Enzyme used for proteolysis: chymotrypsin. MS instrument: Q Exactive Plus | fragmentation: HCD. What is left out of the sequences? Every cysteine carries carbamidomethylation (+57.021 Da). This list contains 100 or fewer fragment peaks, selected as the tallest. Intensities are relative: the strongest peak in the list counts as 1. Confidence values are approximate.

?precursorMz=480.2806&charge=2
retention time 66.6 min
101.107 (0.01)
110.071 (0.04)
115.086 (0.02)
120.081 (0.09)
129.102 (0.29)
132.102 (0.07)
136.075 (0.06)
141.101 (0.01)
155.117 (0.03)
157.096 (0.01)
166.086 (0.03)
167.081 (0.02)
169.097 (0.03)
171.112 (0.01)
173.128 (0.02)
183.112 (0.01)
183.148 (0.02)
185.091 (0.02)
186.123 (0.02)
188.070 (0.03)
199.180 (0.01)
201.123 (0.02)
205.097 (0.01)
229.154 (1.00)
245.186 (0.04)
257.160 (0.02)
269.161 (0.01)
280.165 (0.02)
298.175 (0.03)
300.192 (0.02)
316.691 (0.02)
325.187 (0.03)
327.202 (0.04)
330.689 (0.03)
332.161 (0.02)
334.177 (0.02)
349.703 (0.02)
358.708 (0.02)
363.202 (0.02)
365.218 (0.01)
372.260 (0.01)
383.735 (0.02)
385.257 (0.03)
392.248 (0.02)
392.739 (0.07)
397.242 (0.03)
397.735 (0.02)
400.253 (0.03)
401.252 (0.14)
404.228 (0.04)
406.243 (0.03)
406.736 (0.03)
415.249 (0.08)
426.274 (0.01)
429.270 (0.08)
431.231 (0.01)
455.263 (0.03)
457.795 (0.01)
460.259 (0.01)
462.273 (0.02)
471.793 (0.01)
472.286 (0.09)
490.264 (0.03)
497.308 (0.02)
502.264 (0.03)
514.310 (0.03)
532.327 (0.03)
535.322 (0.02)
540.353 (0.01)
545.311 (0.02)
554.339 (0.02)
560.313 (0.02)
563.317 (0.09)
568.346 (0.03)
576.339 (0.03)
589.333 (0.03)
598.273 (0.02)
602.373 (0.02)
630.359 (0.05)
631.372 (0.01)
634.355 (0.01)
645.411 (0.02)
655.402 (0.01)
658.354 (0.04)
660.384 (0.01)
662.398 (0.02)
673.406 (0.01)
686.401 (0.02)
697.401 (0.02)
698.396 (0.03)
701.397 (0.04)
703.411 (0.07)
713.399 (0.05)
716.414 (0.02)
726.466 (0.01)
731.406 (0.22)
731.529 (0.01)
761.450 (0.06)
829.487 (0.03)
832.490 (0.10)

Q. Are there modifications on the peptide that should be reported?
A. No modification to report.

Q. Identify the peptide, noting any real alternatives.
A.
- TKGLYPAPL | 85%

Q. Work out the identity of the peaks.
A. y1 +L = 132.102; y2 +P = 229.154; y3 +A = 300.192; y4 +P = 397.242; y5 +Y = 560.313; b4 = 400.253; b5 +Y = 563.317; b6(2+) +P = 330.689; b7 +A = 731.406; b3-18 = 269.161; b5-18 = 545.311; b7-18 = 713.399; a4 = 372.260; a5 = 535.322; a7 = 703.411; internal-YPA = 332.161; internal-GLY = 334.177; internal-GLYP = 431.231; internal-KGLY = 462.273; imm(K) = 101.107; imm(Y) = 136.075